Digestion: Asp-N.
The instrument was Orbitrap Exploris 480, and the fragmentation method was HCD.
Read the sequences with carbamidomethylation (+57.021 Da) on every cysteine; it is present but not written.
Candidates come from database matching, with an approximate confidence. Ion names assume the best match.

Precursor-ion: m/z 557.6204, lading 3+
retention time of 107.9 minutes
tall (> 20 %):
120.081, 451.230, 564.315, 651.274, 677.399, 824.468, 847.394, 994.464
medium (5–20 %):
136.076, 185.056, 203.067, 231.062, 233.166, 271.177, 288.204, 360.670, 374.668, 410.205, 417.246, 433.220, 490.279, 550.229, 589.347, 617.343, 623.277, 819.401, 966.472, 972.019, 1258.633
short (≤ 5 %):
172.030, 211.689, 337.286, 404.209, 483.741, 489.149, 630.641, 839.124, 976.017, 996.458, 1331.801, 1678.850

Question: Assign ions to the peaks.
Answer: 120.081 -> immonium F, 136.076 -> immonium Y, 203.067 -> a2, 231.062 -> b2, 271.177 -> y2-NH3, 288.204 -> y2, 374.668 -> b6++, 417.246 -> y3, 433.220 -> internal FER, 550.229 -> b4, 564.315 -> y4, 623.277 -> a5, 651.274 -> b5, 677.399 -> y5, 819.401 -> a7, 824.468 -> y6, 847.394 -> b7, 966.472 -> a8, 994.464 -> b8

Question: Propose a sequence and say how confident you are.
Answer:
- DDYRTPVFIFERL	99%